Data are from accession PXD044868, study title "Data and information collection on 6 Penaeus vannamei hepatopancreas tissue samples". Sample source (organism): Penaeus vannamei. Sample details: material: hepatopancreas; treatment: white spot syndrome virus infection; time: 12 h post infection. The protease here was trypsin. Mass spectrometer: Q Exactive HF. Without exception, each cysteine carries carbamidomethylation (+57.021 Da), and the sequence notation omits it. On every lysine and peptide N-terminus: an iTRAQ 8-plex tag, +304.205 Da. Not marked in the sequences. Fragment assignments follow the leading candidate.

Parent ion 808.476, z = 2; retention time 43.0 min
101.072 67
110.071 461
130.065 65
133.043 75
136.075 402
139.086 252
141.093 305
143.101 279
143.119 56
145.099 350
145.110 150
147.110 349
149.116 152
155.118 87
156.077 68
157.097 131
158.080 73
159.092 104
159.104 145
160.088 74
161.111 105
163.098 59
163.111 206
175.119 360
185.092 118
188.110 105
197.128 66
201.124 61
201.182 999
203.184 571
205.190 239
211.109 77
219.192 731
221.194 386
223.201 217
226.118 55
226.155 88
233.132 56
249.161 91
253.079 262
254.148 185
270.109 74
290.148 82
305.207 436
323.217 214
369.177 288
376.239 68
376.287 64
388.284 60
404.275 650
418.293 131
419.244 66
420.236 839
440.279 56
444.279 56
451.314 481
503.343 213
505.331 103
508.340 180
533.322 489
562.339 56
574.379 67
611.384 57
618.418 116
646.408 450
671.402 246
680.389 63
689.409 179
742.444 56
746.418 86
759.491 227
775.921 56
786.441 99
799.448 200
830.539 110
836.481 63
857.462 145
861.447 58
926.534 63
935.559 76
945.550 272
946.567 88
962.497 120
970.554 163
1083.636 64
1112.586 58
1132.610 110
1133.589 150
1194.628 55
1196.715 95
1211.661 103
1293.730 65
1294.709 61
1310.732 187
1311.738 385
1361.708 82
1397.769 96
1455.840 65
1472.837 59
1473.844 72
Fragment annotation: 136.075: immonium Y; 420.236: b(1); 451.314: y(1); 505.331: a(2); 508.340: y(2); 533.322: b(2); 618.418: a(3); 646.408: b(3); 671.402: y(3); 759.491: b(4); 786.441: y(4); 830.539: b(5); 857.462: y(5); 945.550: b(6); 970.554: y(6); 1083.636: y(7); 1196.715: y(8)
Best candidate: DLILADYGK (secure, 99%)
PTMs: only the fixed ones
Formula: C60[13C]14H122N16[15N]2O21
Calculated mass: 1614.9442 Da
Share of listed intensity explained: 25%
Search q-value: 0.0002
From protein: Pre-mRNA-processing-splicing factor 8 (C7M84_019364, A0A3R7NNY0)
Protein positions: 1955-1963
Organism: Penaeus vannamei
Precursor neutral mass: 1614.937 Da
Stretches of unproven order: none